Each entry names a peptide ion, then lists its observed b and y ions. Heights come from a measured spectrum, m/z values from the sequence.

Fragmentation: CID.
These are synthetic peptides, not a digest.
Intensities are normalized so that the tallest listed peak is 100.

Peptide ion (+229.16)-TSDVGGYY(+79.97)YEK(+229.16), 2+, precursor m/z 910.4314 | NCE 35
331.218[6] (b1)
376.276[21] (y1)
418.250[7] (b2)
505.318[7] (y2)
533.277[100] (b3)
632.345[26] (b4)
668.382[11] (y3)
689.367[18] (b5)
746.388[11] (b6)
1074.475[8] (y5)
1131.496[30] (y6)
1152.481[5] (b8)
1188.518[56] (y7)
1287.586[69] (y8)
1315.545[4] (b9)
1402.613[6] (y9)
1444.587[17] (b10)
1489.645[9] (y10)

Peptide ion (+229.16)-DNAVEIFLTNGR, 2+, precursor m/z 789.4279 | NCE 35
345.197[11] (b1)
346.183[2] (y3)
447.231[5] (y4)
459.240[30] (b2)
530.277[20] (b3)
560.315[5] (y5)
629.346[18] (b4)
707.383[14] (y6)
758.388[100] (b5)
820.468[25] (y7)
871.472[30] (b6)
949.510[20] (y8)
1018.541[23] (b7)
1048.579[16] (y9)
1119.616[30] (y10)
1131.625[11] (b8)
1232.672[2] (b9)
1233.659[18] (y11)
1403.737[5] (b11)

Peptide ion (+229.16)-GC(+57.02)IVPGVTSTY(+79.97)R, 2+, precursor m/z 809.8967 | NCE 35
287.192[3] (b1)
418.149[3] (y2)
447.222[16] (b2)
519.196[3] (y3)
530.247[1] (y9^2)
560.306[48] (b3)
586.789[1] (y10^2)
606.228[7] (y4)
659.375[100] (b4)
666.805[1] (y11^2)
707.276[14] (y5)
756.428[53] (b5)
813.449[4] (b6)
863.366[14] (y7)
912.517[12] (b7)
960.419[100] (y8)
1013.565[7] (b8)
1059.487[10] (y9)
1100.597[4] (b9)
1172.571[7] (y10)
1201.645[3] (b10)
1332.602[1] (y11)
1444.674[4] (b11)

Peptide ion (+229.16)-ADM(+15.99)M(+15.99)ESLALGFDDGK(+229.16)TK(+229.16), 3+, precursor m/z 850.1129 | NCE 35
416.234[18] (b2)
446.305[100] (y4^2)
503.818[45] (y5^2)
663.377[9] (y8^2)
1067.052[9] (y15^2)

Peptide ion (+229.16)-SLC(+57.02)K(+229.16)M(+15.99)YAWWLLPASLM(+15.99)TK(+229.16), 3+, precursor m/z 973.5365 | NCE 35
376.276[8] (y1)
477.323[6] (y2)
496.786[19] (y7^2)
553.328[4] (y8^2)
624.359[8] (y3)
629.340[2] (b6^2)
664.859[11] (b7^2)
702.910[2] (y10^2)
737.443[8] (y4)
757.899[30] (b8^2)
795.949[2] (y11^2)
824.475[9] (y5)
831.468[4] (y12^2)
850.938[51] (b9^2)
895.512[8] (y6)
907.480[83] (b10^2)
913.000[2] (y13^2)
947.575[4] (b4)
964.022[45] (b11^2)
992.565[100] (y7)
1048.067[9] (b13^2)
1091.583[6] (b14^2)
1105.649[19] (y8)
1148.125[4] (b15^2)
1218.733[11] (y9)
1221.643[4] (b16^2)
1245.162[2] (y16^2)
1272.167[6] (b17^2)
1328.711[4] (b7)
1404.812[8] (y10)
1590.891[4] (y11)
1813.953[4] (b10)
1927.037[8] (b11)

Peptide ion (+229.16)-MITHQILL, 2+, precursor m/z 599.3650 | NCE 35
245.186[1] (y2)
356.704[2] (b4^2)
358.270[3] (y3)
420.734[68] (b5^2)
474.295[1] (b2)
477.276[89] (b6^2)
486.329[2] (y4)
533.818[100] (b7^2)
575.342[2] (b3)
712.401[9] (b4)
840.460[6] (b5)
953.544[2] (b6)

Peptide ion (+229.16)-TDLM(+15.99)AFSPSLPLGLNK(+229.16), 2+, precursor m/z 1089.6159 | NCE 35
331.218[1] (b1)
376.276[5] (y1)
446.245[26] (b2)
490.319[11] (y2)
559.329[13] (b3)
603.403[4] (y3)
660.424[16] (y4)
706.364[9] (b4)
773.508[3] (y5)
777.401[10] (b5)
870.561[100] (y6)
924.470[25] (b6)
983.645[14] (y7)
1011.502[33] (b7)
1070.677[3] (y8)
1167.730[88] (y9)
1195.587[7] (b9)
1254.762[48] (y10)
1308.671[25] (b10)
1401.830[20] (y11)
1472.867[15] (y12)
1518.807[4] (b12)
1575.829[2] (b13)
1619.903[4] (y13)
1688.913[3] (b14)
1732.987[6] (y14)
1802.956[3] (b15)
1848.014[1] (y15)